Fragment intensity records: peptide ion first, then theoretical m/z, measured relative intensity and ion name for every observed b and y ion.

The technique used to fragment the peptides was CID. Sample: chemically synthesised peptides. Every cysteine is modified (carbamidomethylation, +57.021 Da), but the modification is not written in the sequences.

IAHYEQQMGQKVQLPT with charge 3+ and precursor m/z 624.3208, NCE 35
peak 217.12 I=8 y2, peak 330.20 I=2 y3, peak 435.71 I=1 b7++, peak 501.28 I=2 y9++, peak 529.74 I=2 b9++, peak 557.33 I=3 y5, peak 565.31 I=4 y10++, peak 593.77 I=1 b10++, peak 657.82 I=1 b11++, peak 707.35 I=4 b12++
peak 771.38 I=18 b13++, peak 813.48 I=2 y7, peak 827.92 I=100 b14++, peak 870.41 I=3 b7, peak 876.45 I=2 b15++, peak 1001.45 I=1 b8, peak 1186.53 I=1 b10

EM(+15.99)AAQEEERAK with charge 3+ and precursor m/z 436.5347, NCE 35
peak 187.63 I=1 y3++, peak 252.15 I=2 y4++, peak 277.09 I=1 b2, peak 316.67 I=6 y5++, peak 374.25 I=1 y3, peak 381.19 I=35 y6++, peak 419.16 I=6 b4, peak 445.22 I=35 y7++, peak 480.74 I=50 y8++, peak 503.29 I=2 y4
peak 516.26 I=100 y9++, peak 547.22 I=2 b5, peak 589.78 I=1 y10++

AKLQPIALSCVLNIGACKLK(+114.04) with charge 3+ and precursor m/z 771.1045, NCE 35
peak 261.16 I=10 y1, peak 313.22 I=2 b3, peak 326.21 I=2 b6++, peak 367.20 I=1 y5++, peak 374.24 I=8 y2, peak 395.72 I=3 y6++, peak 418.27 I=2 b8++, peak 441.28 I=7 b4, peak 452.26 I=4 y7++, peak 461.79 I=1 b9++
peak 502.33 I=8 y3, peak 509.28 I=5 y8++, peak 538.33 I=2 b5, peak 541.80 I=4 b10++, peak 565.82 I=4 y9++, peak 591.34 I=6 b11++, peak 615.36 I=2 y10++, peak 647.88 I=10 b12++, peak 651.42 I=6 b6, peak 662.37 I=22 y4
peak 695.37 I=6 y11++, peak 704.90 I=24 b13++, peak 722.46 I=8 b7, peak 733.40 I=41 y5, peak 738.89 I=11 y12++, peak 761.44 I=45 b14++, peak 790.42 I=100 y6, peak 795.43 I=3 y13++, peak 825.47 I=5 b16++, peak 830.95 I=2 y14++
peak 835.54 I=8 b8, peak 887.49 I=2 y15++, peak 903.51 I=17 y7, peak 905.49 I=5 b17++, peak 922.57 I=2 b9, peak 936.02 I=29 y16++, peak 969.54 I=11 b18++, peak 1000.04 I=5 y17++, peak 1017.55 I=27 y8, peak 1026.08 I=46 b19++
peak 1056.59 I=24 y18++, peak 1082.60 I=5 b10, peak 1130.64 I=5 y9, peak 1181.67 I=7 b11, peak 1294.76 I=4 b12, peak 1408.80 I=2 b13

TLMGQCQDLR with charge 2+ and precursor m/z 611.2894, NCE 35
peak 215.14 I=9 b2, peak 288.20 I=17 y2, peak 346.18 I=3 b3, peak 403.23 I=5 y3, peak 410.19 I=2 y6++, peak 438.70 I=2 y7++, peak 504.22 I=100 y8++, peak 531.29 I=8 y4, peak 560.77 I=3 y9++, peak 691.32 I=20 y5
peak 819.38 I=8 y6, peak 876.40 I=42 y7, peak 934.38 I=12 b8, peak 1007.44 I=27 y8, peak 1047.46 I=2 b9

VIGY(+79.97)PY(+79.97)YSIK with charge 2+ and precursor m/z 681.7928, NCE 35
peak 213.16 I=7 b2, peak 260.20 I=6 y2, peak 270.18 I=4 b3, peak 347.23 I=3 y3, peak 377.16 I=2 y5++, peak 425.69 I=3 y6++, peak 513.21 I=57 b4, peak 547.21 I=3 y7++, peak 575.72 I=65 y8++, peak 610.26 I=5 b5
peak 632.26 I=45 y9++, peak 753.32 I=2 y5, peak 850.37 I=96 y6, peak 853.29 I=1 b6, peak 1016.36 I=5 b7, peak 1093.40 I=9 y7, peak 1103.39 I=8 b8, peak 1150.43 I=100 y8, peak 1216.47 I=6 b9

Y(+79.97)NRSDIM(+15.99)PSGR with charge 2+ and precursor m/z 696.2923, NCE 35
peak 232.14 I=3 y2, peak 319.17 I=2 y3, peak 358.08 I=2 b2, peak 415.17 I=1 b6++, peak 416.23 I=58 y4, peak 488.68 I=2 b7++, peak 514.18 I=20 b3, peak 517.76 I=15 y9++, peak 537.21 I=2 b8++, peak 563.26 I=21 y5
peak 574.78 I=5 y10++, peak 580.73 I=3 b9++, peak 601.21 I=16 b4, peak 609.24 I=4 b10++, peak 676.34 I=73 y6, peak 716.24 I=100 b5, peak 791.37 I=10 y7, peak 829.32 I=32 b6, peak 878.40 I=18 y8, peak 976.36 I=50 b7
peak 1160.44 I=1 b9, peak 1217.47 I=2 b10

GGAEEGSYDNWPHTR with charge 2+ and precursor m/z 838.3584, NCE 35
peak 276.17 I=3 y2, peak 413.23 I=3 y3, peak 444.17 I=2 b5, peak 510.28 I=100 y4, peak 588.23 I=2 b7, peak 616.78 I=3 y10++, peak 681.30 I=9 y11++, peak 696.36 I=20 y5, peak 745.82 I=9 y12++, peak 751.29 I=3 b8
peak 781.34 I=4 y13++, peak 810.40 I=25 y6, peak 866.32 I=8 b9, peak 925.43 I=16 y7, peak 980.36 I=3 b10, peak 1088.49 I=15 y8, peak 1166.44 I=27 b11, peak 1175.52 I=10 y9, peak 1232.54 I=23 y10, peak 1361.59 I=5 y11
peak 1400.55 I=5 b13, peak 1501.60 I=4 b14

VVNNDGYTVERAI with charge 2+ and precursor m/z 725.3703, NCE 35
peak 313.19 I=6 b3, peak 344.70 I=7 y6++, peak 359.24 I=22 y3, peak 426.23 I=2 y7++, peak 427.23 I=5 b4, peak 454.75 I=2 y8++, peak 488.28 I=73 y4, peak 542.26 I=28 b5, peak 569.28 I=3 y10++, peak 587.35 I=38 y5
peak 599.28 I=7 b6, peak 624.30 I=52 b11++, peak 626.30 I=91 y11++, peak 659.82 I=100 b12++, peak 675.84 I=15 y12++, peak 688.40 I=68 y6, peak 762.34 I=12 b7, peak 851.46 I=15 y7, peak 863.39 I=7 b8, peak 908.48 I=54 y8
peak 962.46 I=14 b9, peak 1023.51 I=21 y9, peak 1091.50 I=10 b10, peak 1137.55 I=18 y10, peak 1247.60 I=4 b11, peak 1251.60 I=35 y11, peak 1318.64 I=1 b12

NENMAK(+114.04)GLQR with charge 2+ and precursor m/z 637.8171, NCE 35
peak 244.09 I=21 b2, peak 303.18 I=19 y2, peak 358.14 I=19 b3, peak 393.73 I=3 y6++, peak 401.68 I=1 b6++, peak 416.26 I=20 y3, peak 459.25 I=7 y7++, peak 473.28 I=100 y4, peak 486.73 I=2 b8++, peak 489.18 I=22 b4
peak 516.27 I=53 y8++, peak 560.21 I=20 b5, peak 580.80 I=69 y9++, peak 715.42 I=44 y5, peak 786.46 I=54 y6, peak 802.35 I=32 b6, peak 859.37 I=5 b7, peak 917.50 I=22 y7, peak 972.46 I=11 b8, peak 1031.54 I=22 y8
peak 1100.52 I=15 b9

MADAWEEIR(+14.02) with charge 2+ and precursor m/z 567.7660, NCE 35
peak 189.13 I=19 y1, peak 203.08 I=14 b2, peak 280.66 I=2 y4++, peak 302.22 I=29 y2, peak 318.11 I=40 b3, peak 373.70 I=12 y5++, peak 389.15 I=36 b4, peak 409.21 I=4 y6++, peak 431.26 I=30 y3, peak 466.73 I=9 y7++
peak 502.25 I=10 y8++, peak 560.30 I=98 y4, peak 575.23 I=29 b5, peak 704.27 I=19 b6, peak 746.38 I=100 y5, peak 817.42 I=43 y6, peak 833.31 I=15 b7, peak 932.45 I=72 y7, peak 946.40 I=22 b8, peak 1003.48 I=21 y8

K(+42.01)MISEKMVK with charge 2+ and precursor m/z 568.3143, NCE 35
peak 246.18 I=6 y2, peak 302.15 I=31 b2, peak 377.22 I=10 y3, peak 415.24 I=27 b3, peak 417.74 I=2 y7++, peak 445.73 I=2 b7++, peak 483.26 I=2 y8++, peak 495.26 I=3 b8++, peak 502.27 I=2 b4, peak 505.32 I=19 y4
peak 631.31 I=7 b5, peak 634.36 I=9 y5, peak 721.39 I=66 y6, peak 759.41 I=5 b6, peak 834.48 I=100 y7, peak 890.45 I=16 b7, peak 965.52 I=12 y8, peak 989.52 I=45 b8